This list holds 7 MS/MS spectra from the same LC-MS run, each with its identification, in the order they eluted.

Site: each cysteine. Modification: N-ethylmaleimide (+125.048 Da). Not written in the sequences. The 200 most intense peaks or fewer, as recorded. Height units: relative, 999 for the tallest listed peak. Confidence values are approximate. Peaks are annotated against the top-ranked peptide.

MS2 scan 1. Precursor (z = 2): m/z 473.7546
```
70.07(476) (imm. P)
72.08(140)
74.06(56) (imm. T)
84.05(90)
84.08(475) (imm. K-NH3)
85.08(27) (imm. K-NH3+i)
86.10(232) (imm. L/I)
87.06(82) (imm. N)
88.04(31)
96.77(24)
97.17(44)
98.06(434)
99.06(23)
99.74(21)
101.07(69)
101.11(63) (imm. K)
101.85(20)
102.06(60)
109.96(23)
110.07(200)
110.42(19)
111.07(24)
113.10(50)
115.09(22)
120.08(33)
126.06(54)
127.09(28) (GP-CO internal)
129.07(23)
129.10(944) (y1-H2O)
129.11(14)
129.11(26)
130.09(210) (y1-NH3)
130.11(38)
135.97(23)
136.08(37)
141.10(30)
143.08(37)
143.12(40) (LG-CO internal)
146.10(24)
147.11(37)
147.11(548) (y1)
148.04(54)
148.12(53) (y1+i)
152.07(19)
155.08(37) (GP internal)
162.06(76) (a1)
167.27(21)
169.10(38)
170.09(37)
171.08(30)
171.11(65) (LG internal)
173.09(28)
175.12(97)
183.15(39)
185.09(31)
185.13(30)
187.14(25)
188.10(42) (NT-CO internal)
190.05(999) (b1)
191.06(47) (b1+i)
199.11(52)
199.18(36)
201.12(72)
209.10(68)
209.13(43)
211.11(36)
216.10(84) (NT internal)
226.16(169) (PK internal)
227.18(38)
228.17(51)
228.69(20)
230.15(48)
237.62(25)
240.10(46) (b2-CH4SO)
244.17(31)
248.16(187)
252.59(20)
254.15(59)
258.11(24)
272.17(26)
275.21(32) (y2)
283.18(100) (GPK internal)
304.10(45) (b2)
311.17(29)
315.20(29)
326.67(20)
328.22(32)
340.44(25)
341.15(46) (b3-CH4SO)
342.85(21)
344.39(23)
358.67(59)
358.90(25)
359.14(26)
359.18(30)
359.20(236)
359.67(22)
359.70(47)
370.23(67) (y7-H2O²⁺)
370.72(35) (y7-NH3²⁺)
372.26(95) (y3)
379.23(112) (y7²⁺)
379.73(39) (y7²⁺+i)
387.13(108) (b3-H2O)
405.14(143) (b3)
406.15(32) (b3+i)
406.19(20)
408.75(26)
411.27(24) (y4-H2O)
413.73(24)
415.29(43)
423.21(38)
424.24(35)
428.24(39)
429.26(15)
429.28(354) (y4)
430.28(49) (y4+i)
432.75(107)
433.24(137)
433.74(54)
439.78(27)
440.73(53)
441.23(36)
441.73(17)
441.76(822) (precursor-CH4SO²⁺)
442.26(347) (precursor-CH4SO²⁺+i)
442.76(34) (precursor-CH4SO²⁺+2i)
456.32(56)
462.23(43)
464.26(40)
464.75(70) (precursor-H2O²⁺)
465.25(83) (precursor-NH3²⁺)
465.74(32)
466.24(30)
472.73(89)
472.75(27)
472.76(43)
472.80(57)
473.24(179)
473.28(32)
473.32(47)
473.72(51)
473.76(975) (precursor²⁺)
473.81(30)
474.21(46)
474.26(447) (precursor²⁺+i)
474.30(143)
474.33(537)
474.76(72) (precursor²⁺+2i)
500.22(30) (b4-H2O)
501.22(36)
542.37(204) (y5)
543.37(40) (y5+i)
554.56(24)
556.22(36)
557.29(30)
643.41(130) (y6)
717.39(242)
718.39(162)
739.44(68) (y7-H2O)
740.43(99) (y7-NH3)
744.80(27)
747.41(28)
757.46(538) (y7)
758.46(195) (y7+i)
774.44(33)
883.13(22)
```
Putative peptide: [Acetyl]-M[Oxidation]NTLGPKK (confidence 99%)
Precursor error: -0.7 ppm | Observed mass: 945.495 Da | Order taken from the database: none

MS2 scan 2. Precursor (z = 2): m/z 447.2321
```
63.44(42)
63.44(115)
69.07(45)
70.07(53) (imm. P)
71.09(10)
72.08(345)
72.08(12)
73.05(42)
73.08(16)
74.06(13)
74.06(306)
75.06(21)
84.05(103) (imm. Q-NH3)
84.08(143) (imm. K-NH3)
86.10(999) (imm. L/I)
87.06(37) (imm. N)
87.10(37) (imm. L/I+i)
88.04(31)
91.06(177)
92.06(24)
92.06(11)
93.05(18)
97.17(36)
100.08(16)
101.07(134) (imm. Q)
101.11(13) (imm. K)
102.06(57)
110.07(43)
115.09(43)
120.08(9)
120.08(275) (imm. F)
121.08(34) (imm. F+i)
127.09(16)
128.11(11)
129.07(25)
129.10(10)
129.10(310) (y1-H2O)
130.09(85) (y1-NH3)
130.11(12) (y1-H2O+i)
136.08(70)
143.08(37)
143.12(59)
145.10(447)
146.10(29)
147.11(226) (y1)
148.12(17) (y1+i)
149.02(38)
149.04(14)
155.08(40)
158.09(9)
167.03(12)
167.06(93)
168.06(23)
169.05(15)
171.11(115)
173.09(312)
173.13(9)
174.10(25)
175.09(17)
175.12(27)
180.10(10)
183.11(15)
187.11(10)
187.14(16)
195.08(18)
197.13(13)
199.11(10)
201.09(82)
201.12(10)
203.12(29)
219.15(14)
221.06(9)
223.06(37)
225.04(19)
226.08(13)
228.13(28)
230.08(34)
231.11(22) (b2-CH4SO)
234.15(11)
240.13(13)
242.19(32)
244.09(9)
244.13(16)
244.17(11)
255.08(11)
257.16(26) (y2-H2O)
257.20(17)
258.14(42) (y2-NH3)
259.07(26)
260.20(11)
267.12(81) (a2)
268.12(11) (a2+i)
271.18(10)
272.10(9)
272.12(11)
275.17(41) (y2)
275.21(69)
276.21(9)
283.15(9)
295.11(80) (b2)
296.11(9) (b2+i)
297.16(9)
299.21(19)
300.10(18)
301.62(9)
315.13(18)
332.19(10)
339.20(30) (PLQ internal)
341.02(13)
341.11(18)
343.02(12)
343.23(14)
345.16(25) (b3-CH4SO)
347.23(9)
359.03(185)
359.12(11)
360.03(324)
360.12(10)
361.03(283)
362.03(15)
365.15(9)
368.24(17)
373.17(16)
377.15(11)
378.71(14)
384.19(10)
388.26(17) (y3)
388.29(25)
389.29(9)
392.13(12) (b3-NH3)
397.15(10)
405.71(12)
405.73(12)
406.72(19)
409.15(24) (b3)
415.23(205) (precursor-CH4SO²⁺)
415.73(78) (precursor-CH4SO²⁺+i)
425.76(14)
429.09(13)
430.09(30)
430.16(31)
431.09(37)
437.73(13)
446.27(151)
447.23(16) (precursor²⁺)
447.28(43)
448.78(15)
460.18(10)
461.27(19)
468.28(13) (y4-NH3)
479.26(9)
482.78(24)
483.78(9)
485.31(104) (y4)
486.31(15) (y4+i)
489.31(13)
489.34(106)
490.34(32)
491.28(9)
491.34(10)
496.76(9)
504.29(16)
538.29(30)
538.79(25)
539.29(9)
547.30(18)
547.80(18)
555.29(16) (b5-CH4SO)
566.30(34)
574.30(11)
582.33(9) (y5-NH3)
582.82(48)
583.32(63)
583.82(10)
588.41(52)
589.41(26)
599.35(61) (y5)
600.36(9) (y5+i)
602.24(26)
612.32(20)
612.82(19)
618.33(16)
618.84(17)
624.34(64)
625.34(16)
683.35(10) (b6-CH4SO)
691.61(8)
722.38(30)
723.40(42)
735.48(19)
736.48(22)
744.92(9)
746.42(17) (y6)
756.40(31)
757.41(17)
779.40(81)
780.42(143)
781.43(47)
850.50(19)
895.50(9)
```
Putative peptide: M[Oxidation]FNPLQK (confidence 99%)
Precursor error: +2.2 ppm | Observed mass: 892.450 Da | Order taken from the database: none

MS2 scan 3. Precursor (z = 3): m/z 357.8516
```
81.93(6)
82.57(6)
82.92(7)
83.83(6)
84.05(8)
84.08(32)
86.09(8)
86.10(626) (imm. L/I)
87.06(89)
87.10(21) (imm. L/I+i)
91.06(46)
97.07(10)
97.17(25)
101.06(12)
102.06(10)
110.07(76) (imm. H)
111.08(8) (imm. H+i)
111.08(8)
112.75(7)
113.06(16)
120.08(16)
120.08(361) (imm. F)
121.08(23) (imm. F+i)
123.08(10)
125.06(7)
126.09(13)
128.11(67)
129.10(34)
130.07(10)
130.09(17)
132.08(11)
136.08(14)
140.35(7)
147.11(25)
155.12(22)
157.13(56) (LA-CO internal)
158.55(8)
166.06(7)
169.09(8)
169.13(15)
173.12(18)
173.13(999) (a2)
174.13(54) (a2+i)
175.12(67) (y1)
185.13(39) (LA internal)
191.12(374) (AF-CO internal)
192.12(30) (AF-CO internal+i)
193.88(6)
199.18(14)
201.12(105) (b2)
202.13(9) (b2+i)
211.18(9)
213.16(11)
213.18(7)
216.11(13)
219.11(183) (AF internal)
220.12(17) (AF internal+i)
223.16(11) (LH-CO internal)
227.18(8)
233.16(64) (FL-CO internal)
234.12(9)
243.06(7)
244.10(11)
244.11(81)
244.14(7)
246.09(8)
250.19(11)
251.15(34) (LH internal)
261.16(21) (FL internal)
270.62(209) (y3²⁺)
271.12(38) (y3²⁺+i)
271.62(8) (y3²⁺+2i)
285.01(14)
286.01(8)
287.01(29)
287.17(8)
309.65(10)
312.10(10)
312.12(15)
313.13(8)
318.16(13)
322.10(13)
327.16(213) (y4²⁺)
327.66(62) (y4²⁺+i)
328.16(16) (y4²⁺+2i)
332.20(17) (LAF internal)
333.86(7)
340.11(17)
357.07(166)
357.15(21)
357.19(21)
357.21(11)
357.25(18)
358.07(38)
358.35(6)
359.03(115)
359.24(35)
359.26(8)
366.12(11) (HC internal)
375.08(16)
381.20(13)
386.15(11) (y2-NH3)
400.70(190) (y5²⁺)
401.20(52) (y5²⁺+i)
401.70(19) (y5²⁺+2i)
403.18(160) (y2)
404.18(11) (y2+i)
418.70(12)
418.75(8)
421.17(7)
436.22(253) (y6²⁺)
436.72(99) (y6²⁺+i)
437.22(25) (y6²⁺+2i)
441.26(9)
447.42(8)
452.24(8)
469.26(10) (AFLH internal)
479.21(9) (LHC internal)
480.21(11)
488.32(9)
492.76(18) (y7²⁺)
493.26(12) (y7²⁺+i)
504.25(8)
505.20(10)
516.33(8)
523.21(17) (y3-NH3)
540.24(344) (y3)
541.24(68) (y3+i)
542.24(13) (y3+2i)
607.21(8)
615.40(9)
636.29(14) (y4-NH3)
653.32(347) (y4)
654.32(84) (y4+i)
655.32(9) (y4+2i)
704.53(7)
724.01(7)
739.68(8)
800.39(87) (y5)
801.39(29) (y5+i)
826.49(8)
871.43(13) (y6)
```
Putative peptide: SLAFLHCR (confidence 99%)
Precursor error: -0.2 ppm | Observed mass: 1070.533 Da | Order taken from the database: none

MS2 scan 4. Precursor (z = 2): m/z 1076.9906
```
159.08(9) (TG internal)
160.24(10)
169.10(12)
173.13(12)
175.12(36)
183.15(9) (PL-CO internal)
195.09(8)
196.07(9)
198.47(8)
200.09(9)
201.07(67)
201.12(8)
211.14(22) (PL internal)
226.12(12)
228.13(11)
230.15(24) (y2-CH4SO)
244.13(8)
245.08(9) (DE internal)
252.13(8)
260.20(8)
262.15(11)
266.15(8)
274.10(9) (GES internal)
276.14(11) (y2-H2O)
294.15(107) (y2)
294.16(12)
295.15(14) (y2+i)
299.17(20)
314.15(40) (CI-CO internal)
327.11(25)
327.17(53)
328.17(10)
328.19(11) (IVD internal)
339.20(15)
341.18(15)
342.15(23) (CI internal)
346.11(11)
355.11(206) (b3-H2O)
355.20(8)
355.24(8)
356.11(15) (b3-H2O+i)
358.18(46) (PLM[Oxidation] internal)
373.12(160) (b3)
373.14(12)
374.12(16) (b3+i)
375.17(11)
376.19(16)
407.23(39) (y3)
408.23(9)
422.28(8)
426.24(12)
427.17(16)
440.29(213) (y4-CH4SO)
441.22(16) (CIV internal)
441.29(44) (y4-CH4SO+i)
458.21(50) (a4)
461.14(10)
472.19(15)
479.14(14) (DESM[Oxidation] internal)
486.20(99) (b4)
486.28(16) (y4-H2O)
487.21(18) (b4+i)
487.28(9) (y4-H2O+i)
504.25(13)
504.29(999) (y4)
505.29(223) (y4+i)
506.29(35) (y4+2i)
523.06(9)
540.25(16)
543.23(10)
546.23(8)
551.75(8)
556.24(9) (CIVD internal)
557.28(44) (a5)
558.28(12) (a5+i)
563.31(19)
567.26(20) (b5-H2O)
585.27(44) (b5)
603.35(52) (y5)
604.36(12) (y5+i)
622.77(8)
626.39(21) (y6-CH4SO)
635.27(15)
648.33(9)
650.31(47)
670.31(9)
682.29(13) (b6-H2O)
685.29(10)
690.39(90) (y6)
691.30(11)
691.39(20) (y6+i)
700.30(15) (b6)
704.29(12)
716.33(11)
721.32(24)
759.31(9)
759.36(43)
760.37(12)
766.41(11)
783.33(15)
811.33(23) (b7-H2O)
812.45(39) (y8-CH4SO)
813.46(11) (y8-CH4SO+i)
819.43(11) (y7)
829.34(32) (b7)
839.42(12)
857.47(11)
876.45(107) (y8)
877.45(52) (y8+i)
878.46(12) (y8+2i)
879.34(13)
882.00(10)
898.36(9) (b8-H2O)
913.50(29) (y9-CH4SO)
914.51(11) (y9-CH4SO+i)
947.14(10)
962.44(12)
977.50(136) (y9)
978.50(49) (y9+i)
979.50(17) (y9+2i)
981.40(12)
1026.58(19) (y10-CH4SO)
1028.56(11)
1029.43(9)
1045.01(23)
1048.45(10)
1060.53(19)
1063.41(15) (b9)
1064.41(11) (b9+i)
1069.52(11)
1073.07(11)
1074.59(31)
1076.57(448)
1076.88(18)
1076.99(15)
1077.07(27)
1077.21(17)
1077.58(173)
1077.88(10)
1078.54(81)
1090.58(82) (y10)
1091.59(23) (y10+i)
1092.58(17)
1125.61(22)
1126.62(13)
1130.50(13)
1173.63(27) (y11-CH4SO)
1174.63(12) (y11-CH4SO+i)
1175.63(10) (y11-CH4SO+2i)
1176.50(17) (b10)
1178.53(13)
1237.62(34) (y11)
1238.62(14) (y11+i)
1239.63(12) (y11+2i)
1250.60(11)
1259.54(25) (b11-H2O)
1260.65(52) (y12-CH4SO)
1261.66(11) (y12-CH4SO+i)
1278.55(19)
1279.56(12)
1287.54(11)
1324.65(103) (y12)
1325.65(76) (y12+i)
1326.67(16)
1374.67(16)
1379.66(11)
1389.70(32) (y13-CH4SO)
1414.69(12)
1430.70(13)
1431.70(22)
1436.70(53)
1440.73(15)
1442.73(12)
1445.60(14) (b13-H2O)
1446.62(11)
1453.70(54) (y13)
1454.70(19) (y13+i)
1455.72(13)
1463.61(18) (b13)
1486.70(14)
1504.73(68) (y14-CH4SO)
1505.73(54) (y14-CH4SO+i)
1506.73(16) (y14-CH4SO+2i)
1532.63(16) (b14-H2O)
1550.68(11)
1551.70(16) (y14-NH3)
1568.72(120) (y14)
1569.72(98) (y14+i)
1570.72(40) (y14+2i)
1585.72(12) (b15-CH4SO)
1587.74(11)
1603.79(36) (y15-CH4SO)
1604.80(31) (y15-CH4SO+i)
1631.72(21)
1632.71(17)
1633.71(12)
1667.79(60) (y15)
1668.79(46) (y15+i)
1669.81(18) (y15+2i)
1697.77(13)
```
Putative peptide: GSCIVDESM[Oxidation]LTGESVPLM[Oxidation]K (confidence 99%)
Precursor error: -3.3 ppm | Observed mass: 2151.967 Da | Order taken from the database: G1-C3, M18-K19

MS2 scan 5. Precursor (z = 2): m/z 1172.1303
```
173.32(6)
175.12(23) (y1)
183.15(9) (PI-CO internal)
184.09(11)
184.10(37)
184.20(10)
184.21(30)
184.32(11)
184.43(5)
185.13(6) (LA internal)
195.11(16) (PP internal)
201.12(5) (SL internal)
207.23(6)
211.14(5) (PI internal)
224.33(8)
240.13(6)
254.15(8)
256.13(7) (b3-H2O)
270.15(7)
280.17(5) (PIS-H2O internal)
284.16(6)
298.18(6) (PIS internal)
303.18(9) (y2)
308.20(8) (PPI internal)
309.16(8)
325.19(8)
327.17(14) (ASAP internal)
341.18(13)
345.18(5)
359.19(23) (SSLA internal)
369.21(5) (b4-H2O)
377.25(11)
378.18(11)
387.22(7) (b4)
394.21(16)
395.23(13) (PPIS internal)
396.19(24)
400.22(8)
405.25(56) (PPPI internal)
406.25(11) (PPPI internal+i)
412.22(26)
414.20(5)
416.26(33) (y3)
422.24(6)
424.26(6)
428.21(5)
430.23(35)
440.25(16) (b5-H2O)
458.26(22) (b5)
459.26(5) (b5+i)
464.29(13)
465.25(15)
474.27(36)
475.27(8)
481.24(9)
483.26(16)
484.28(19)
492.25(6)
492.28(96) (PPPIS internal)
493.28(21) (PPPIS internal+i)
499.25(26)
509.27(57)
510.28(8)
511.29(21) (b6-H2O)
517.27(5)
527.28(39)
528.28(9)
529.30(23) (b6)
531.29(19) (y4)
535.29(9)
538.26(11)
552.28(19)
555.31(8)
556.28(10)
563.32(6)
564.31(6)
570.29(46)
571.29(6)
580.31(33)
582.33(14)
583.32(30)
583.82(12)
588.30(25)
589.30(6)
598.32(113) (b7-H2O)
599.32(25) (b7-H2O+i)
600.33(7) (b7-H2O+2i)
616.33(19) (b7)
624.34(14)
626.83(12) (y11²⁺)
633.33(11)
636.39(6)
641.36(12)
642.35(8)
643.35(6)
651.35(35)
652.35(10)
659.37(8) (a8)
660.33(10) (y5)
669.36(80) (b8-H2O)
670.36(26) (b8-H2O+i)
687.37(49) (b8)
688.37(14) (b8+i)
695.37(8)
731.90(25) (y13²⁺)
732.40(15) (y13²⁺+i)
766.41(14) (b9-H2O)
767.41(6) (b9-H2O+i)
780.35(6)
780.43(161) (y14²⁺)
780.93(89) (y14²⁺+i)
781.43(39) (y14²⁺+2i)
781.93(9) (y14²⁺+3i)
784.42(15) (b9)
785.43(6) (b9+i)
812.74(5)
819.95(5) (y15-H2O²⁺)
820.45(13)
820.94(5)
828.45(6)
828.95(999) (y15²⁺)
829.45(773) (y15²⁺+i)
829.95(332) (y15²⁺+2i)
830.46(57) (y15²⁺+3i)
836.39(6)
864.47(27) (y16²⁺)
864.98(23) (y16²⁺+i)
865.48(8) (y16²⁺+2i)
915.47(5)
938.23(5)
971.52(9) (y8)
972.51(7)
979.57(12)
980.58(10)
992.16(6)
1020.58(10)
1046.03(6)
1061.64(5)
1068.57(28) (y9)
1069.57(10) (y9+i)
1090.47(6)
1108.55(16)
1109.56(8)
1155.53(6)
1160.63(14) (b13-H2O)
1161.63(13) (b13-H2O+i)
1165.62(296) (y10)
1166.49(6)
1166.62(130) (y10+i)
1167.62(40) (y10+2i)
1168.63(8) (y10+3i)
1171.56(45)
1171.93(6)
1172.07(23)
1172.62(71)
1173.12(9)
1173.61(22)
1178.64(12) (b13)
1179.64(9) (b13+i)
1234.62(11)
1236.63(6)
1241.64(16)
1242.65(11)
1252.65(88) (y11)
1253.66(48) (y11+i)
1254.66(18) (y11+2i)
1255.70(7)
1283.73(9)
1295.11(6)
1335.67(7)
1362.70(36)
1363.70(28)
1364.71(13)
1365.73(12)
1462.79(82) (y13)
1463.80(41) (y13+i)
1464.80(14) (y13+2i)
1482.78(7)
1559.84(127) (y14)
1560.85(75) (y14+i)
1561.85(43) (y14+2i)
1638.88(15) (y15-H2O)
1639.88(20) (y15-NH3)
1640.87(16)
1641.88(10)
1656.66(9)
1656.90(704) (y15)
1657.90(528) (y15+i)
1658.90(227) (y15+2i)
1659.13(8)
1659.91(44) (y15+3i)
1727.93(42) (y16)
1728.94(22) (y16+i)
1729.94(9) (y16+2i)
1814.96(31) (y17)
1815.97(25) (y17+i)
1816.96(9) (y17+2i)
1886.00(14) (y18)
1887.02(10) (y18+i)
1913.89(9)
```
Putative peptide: VSSLAASAPPPISPPPTIEDLQR (confidence 98%)
Precursor error: -0.9 ppm | Observed mass: 2342.246 Da | Order taken from the database: V1-L4, P11-I12, P16-I18

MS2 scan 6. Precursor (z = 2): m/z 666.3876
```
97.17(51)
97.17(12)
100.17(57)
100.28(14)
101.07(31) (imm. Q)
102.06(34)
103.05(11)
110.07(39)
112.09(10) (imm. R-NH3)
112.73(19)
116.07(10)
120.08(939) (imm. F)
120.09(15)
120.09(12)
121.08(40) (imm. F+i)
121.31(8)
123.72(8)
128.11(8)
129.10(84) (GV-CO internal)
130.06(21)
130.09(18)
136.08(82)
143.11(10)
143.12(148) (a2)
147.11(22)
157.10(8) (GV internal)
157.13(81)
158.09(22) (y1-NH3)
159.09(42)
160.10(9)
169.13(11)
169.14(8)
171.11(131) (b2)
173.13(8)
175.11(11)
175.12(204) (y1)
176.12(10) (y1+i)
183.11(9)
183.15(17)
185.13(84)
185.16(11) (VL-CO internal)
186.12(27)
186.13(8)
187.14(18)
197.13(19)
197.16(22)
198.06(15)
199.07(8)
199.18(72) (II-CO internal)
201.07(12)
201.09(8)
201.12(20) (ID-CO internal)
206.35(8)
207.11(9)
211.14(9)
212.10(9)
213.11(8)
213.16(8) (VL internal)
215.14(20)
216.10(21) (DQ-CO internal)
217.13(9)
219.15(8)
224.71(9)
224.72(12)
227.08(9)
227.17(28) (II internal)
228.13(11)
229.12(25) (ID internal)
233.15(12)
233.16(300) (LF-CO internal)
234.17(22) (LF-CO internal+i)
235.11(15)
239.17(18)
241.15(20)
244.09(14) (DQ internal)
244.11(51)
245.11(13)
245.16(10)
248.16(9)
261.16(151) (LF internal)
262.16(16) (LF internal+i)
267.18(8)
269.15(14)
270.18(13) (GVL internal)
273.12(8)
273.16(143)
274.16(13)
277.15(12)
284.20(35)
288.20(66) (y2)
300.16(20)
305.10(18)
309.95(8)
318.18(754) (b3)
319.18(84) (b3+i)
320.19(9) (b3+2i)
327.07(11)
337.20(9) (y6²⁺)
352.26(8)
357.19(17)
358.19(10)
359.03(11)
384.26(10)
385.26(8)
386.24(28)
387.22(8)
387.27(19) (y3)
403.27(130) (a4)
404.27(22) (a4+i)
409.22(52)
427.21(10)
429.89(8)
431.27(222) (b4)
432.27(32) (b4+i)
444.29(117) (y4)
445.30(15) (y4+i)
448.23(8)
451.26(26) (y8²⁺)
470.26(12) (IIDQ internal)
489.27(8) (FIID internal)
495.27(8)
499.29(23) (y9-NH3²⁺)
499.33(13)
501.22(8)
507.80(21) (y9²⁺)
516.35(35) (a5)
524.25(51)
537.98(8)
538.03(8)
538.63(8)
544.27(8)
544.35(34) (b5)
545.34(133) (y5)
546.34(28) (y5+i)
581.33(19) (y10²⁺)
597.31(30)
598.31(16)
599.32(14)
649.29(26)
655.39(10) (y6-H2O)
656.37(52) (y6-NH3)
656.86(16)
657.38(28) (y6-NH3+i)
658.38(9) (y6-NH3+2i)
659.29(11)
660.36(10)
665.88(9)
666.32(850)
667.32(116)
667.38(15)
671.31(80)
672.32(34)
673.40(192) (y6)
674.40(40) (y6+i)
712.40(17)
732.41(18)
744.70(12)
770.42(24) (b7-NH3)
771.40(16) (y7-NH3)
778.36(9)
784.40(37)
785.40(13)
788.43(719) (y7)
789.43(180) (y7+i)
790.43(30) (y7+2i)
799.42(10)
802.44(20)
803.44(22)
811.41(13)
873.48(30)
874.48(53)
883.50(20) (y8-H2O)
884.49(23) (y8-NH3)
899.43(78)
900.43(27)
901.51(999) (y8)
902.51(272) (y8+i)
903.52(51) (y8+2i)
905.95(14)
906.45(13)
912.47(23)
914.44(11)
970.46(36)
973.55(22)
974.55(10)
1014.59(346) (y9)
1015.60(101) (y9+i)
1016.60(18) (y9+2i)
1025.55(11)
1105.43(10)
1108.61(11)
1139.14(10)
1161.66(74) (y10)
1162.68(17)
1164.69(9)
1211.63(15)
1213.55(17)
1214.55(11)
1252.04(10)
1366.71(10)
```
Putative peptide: GLFIIDQTGVLR (confidence 99%)
Precursor error: -0.2 ppm | Observed mass: 1330.761 Da | Order taken from the database: G1-L2

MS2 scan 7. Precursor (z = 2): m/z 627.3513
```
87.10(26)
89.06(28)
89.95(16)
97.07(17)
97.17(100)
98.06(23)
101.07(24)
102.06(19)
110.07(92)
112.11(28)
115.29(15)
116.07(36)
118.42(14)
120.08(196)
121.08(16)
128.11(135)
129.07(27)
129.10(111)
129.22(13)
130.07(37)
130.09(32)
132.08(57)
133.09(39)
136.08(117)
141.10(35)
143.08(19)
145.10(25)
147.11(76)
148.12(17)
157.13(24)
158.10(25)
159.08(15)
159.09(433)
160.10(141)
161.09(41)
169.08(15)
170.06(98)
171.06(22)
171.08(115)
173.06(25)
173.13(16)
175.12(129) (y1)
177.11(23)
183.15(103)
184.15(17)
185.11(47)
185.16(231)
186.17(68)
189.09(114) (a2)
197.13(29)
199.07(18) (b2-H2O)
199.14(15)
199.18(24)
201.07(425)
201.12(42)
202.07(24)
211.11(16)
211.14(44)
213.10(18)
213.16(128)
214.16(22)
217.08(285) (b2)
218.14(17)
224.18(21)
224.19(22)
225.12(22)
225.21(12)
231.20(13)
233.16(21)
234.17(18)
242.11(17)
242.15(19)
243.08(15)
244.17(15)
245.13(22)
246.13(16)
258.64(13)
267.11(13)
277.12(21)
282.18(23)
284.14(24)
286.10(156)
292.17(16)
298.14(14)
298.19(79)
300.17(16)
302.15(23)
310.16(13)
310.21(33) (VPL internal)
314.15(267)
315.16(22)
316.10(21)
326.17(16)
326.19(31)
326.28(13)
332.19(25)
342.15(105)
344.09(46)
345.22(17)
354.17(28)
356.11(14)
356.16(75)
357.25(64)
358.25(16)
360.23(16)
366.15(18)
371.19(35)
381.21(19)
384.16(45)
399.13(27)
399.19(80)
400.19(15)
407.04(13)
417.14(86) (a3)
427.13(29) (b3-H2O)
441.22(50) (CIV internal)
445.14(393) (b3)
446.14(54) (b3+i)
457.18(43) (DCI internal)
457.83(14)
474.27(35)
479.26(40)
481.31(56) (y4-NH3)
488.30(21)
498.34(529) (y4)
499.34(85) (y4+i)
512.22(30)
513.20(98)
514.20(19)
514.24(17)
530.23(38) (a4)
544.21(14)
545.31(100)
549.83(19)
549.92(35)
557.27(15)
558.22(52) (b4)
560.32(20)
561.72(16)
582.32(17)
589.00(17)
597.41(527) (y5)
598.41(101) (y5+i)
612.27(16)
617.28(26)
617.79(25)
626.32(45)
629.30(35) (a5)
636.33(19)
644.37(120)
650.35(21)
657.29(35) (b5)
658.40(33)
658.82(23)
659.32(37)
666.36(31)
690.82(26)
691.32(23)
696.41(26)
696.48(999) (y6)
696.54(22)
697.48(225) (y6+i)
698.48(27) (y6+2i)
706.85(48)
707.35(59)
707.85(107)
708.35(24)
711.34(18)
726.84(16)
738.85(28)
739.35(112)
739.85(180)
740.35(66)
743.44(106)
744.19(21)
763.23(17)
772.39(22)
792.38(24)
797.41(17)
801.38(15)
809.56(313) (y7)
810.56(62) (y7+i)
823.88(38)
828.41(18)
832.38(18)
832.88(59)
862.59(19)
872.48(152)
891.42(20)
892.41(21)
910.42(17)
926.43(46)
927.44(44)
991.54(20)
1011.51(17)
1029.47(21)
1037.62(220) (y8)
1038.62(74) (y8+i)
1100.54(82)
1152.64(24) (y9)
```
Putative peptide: TDCIVVPLLR (confidence 99%)
Precursor error: +2.5 ppm | Observed mass: 1252.688 Da | Order taken from the database: P7-L9

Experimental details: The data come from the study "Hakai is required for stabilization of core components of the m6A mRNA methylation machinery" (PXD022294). The sample under study is from Drosophila melanogaster. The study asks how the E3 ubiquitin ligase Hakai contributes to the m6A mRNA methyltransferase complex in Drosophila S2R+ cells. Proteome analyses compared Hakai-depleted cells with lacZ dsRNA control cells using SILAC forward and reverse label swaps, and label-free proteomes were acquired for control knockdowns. Recorded for this sample: strain: S2R+; material: cells; genotype: control knockdown (lacZ dsRNA). Digestion enzyme: trypsin. Tandem mass spectra were obtained on Q Exactive Plus by means of HCD fragmentation.